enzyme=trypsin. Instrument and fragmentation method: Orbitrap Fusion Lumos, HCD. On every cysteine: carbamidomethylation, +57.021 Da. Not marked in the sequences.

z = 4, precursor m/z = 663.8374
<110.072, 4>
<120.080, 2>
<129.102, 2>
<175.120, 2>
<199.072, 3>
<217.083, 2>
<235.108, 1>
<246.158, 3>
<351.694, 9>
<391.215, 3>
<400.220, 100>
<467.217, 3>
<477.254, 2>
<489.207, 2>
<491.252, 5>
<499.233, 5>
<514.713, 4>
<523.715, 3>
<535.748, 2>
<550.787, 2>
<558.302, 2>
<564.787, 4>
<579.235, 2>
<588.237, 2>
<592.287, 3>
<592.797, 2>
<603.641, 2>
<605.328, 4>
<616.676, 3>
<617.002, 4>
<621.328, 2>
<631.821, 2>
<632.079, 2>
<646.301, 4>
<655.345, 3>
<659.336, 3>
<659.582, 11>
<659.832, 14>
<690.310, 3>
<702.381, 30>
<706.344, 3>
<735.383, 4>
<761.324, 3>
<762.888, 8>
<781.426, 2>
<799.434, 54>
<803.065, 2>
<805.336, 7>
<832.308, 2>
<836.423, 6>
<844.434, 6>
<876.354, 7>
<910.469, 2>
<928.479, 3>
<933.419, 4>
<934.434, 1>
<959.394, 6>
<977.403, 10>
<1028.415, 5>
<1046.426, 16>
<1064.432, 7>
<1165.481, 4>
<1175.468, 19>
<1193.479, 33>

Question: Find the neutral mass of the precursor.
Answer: Neutral mass: 2651.320 Da; formula: (m/z − 1.00728) × 4.

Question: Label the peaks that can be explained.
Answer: 110.072 (imm. H); 120.080 (imm. F); 175.120 (y1); 246.158 (y2); 467.217 (y8 2+); 491.252 (b8 2+); 535.748 (y9 2+); 564.787 (b9 2+); 592.287 (y10 2+); 603.641 (y15 3+); 616.676 (b15 3+); 621.328 (b10 2+); 659.336 (parent-H2O 4+); 659.582 (parent-NH3 4+); 659.832 (parent-NH3 4+ isotope); 690.310 (y6); 706.344 (y12 2+); 735.383 (b12 2+); 762.888 (y13 2+); 803.065 (b20 3+); 805.336 (y7); 836.423 (y14 2+); 844.434 (b7); 933.419 (y8)

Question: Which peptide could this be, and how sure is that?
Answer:
1. ERPVFTNHFLVELHKDGEEEAR, 99%

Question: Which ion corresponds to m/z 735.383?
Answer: The ion b12 2+ accounts for m/z 735.383: the first 12 residues (ERPVFTNHFLVE), charge 2+.

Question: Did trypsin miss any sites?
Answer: The count is 1, after K15.

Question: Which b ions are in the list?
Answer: b7, b8, b9, b10, b12, b15 and b20.